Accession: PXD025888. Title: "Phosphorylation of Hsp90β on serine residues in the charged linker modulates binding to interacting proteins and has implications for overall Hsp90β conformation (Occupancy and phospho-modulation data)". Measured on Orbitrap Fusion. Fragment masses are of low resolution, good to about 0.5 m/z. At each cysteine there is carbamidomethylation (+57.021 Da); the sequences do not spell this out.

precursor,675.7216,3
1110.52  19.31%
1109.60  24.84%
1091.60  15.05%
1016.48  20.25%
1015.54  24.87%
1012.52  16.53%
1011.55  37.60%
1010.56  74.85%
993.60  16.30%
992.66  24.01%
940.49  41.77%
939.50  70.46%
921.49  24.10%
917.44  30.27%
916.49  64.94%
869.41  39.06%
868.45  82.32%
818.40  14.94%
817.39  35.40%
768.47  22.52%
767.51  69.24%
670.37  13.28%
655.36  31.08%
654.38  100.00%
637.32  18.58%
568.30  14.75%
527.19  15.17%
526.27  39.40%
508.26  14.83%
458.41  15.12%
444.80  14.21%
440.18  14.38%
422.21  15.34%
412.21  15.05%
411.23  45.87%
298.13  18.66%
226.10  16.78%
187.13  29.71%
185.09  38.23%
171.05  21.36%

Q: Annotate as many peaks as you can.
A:
185.09: y1
298.13: y2
411.23: y3
412.21: y3 M+1
508.26: b8^2 or y4-18
526.27: y4
527.19: y4 M+1
637.32: y5-17
654.38: y5
655.36: y5 M+1
670.37: b5
767.51: y6
768.47: y6 M+1
817.39: b6
818.40: b6 M+1
868.45: y7
869.41: y7 M+1
916.49: b7
917.44: b7 M+1
921.49: b16^2 or y8-18
939.50: y8
940.49: y8 M+1
1010.56: y9
1011.55: y9 M+1
1015.54: b8
1016.48: b8 M+1
1091.60: y10-18
1109.60: y10
1110.52: y10 M+1

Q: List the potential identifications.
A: LK(+8.01)QEYFVVAATLQDIIR(+10.01)
Confidence: secure, 99%
Lower-ranked matches: nothing close

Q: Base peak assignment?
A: The peak at m/z 654.38 is y5: the last 5 residues (QDIIR), charge 1+.

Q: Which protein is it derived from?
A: Glycogen phosphorylase, brain form (PYGB, P11216), residues 294 to 310 (not unique: other genes encoding it, 2).